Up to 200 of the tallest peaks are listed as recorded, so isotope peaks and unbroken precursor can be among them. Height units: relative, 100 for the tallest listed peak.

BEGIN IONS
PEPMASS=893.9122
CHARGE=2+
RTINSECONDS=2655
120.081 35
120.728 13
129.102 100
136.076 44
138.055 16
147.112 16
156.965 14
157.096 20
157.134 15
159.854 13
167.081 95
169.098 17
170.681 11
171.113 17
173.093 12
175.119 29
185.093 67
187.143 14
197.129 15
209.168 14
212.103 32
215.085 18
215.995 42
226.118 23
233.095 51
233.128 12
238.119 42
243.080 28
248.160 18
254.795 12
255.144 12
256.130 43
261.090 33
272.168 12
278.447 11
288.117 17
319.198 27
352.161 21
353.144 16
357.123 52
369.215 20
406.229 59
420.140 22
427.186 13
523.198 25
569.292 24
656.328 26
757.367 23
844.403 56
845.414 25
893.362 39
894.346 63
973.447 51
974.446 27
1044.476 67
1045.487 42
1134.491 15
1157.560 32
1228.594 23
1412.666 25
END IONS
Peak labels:
ion	m/z
y1	147.112
y2	248.160
y3	319.198
y4	406.229
y5	569.292
y6	656.328
y7	757.367
y8	844.403
y9	973.447
y10	1044.476
y11	1157.560
y12	1228.594
y14	1412.666
b2	261.090
y1-H2O	129.102
b2-H2O	243.080
b3-H2O	357.123
a2	233.095
int. PS-CO	157.096
int. PS-H2O	167.081
int. AT	173.093
int. PS	185.093
int. NP	212.103
int. PSA-H2O	238.119
int. PSA	256.130
int. AES	288.117
int. PSAL	369.215
imm. Y	136.076
y8+i	845.414
y9+i	974.446
y10+i	1045.487
First choice: EMNPSALAESTSYSATK - 0.99
Modifications: none; Molecular formula: C74H119N19O30S; Theoretical neutral mass: 1785.8091 Da; Mass error: +0.4 ppm; Cleavages seen: 14 of 16; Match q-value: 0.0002; Neutral mass: 1785.810 Da

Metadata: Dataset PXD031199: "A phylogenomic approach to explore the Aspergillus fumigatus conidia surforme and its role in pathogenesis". Recorded for this sample: material: conidial surface peptides (trypsin shaving); medium: potato dextrose agar. Cleaved with trypsin. MS/MS acquired on Q Exactive HF.